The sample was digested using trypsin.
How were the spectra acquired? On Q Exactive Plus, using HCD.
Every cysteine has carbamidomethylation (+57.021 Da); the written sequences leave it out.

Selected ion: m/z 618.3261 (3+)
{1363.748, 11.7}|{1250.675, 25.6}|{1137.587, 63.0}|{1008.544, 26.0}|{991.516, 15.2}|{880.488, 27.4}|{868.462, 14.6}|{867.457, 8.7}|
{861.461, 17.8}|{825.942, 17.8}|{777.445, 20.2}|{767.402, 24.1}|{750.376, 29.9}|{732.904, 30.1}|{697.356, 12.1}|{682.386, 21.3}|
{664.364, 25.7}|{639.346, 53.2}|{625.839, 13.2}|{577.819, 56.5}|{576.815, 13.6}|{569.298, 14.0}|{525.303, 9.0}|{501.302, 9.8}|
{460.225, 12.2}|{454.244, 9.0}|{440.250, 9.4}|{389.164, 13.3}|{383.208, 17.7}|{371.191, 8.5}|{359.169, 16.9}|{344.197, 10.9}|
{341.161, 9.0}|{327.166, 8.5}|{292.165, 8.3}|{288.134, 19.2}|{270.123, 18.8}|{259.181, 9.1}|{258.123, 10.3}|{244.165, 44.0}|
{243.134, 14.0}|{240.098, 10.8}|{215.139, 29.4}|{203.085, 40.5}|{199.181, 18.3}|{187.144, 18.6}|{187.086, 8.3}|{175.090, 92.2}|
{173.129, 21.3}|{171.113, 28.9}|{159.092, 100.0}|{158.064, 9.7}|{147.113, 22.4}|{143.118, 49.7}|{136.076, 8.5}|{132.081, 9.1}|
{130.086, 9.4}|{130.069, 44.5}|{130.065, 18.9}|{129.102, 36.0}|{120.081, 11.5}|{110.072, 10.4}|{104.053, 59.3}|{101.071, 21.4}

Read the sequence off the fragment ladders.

Neutral mass 1851.956 Da (precursor m/z 618.3261, 3+).

Reading from the C-terminal end, the y series starts at water plus a proton (19.018):
y1 147.113: +128.095 = K
y ion 525.303: +378.190 = a gap, left open
y ion 639.346: +114.043 = tentatively N, or G + G
y ion 767.402: +128.056 = Q
y ion 880.488: +113.086 = L/I
y ion 1008.544: +128.056 = Q
y ion 1137.587: +129.043 = E
y ion 1250.675: +113.088 = L/I
y ion 1363.748: +113.073 = L/I
Gap between the last y ion and the whole peptide (MH+): 489.22 = a gap, left open

b series (read from the N-terminus; start 1.007, a proton):
b2 203.085: +202.078 = a gap that may be A + M, or D + S, or T + T (this step gives no order)
b3 389.164: +186.079 = W

Joining the ladders at b 389.164 and y 1363.748: 101.06 = T

Result: [202.078 Da]WTLLEQLQ[114.043 Da][378.190 Da]K, incomplete where a mass is shown. Read L as L or I.

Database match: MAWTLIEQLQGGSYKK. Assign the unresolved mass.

Gap 202.078 -> MA (202.078)
Gap 114.043 -> GG (114.043)
Gap 378.190 -> SYK (378.190)
Its calculated mass is 1851.955 Da, and the precursor gives 1851.956.

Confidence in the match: confident
Marked peaks:
101.07 → immonium Q
104.05 → immonium M
129.10 → y1-H2O
130.09 → y1-NH3
136.08 → immonium Y
147.11 → y1
159.09 → immonium W
175.09 → a2
187.14 → internal TL-CO
203.09 → b2
215.14 → internal TL
243.13 → internal IE
258.12 → internal AW
270.12 → internal WT-H2O
288.13 → internal WT
292.17 → internal YK
341.16 → internal AWT-H2O
359.17 → internal AWT
371.19 → internal IEQ
389.16 → b3
525.30 → y4
569.30 → y10++
625.84 → y11++
639.35 → y6
682.39 → y12++
732.90 → y13++
750.38 → y7-NH3
767.40 → y7
825.94 → y14++
861.46 → y15++
880.49 → y8
991.52 → y9-NH3
1008.54 → y9
1137.59 → y10
1250.68 → y11
1363.75 → y12